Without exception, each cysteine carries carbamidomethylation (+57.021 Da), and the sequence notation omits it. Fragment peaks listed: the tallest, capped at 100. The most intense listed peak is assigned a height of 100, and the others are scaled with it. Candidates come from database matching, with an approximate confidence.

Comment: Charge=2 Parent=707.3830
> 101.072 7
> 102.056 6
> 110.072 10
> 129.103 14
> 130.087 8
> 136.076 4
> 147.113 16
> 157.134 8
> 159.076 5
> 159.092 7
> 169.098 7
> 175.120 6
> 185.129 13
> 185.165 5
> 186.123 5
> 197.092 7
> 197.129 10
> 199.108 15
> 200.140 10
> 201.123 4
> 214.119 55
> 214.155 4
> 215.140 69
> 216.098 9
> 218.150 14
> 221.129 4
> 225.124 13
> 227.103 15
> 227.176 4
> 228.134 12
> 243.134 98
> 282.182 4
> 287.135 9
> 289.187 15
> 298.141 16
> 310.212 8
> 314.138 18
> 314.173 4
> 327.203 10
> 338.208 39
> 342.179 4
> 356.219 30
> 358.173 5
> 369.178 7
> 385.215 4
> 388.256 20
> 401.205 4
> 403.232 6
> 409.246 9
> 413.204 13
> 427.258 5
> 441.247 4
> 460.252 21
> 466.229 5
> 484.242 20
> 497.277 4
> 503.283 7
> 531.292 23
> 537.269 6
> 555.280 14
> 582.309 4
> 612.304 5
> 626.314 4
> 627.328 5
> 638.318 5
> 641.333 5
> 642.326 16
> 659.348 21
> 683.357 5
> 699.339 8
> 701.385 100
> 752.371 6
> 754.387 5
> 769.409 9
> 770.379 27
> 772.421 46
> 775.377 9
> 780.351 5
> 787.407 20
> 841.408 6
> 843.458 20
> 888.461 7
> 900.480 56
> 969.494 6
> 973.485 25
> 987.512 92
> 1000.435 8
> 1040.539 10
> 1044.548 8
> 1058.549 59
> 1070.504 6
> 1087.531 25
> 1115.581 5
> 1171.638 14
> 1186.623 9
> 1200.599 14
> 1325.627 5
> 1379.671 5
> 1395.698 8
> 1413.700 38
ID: ELLASGAAPTDVAAK
Estimated probability: 99%
Modifications: none | Chemical formula: C61H104N16O22 | Calculated mass: 1412.7511 Da | Error: +0.2 ppm | Bond coverage: 12 of 14 | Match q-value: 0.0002 | Species: Streptomyces rimosus | Precursor neutral mass: 1412.751 Da | Residues the ladder does not order: E1-L2, P9-T10
Fragment ions: 102.056 is a_1, 129.103 is y_1-H2O, 130.087 is y_1-NH3, 147.113 is y_1, 157.134 is int LA-CO, 159.076 is int AS, 169.098 is int AP, 185.129 is int LA, 199.108 is int PT, 200.140 is y_2-H2O, 201.123 is y_2-NH3, 215.140 is a_2, 216.098 is int ASG, 218.150 is y_2, 225.124 is b_2-H2O, 227.176 is int LL, 243.134 is b_2, 287.135 is int ASGA, 289.187 is y_3, 314.138 is int PTD, 338.208 is b_3-H2O, 356.219 is b_3, 388.256 is y_4, 409.246 is b_4-H2O, 413.204 is int PTDV, 427.258 is b_4, 484.242 is int PTDVA, 503.283 is y_5, 555.280 is int PTDVAA, 701.385 is y_7, 772.421 is y_8, 843.458 is y_9, 900.480 is y_10, 969.494 is y_11-H2O, 987.512 is y_11, 1040.539 is y_12-H2O, 1058.549 is y_12, 1171.638 is y_13

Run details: Material from Streptomyces rimosus subsp. rimosus was analysed. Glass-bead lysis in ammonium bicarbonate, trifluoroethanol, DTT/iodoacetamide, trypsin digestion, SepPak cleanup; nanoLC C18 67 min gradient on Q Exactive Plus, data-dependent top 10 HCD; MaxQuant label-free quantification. The proteins underwent trypsin digestion. Fragment peaks have been charge-reduced to 1+ wherever their charge could be determined.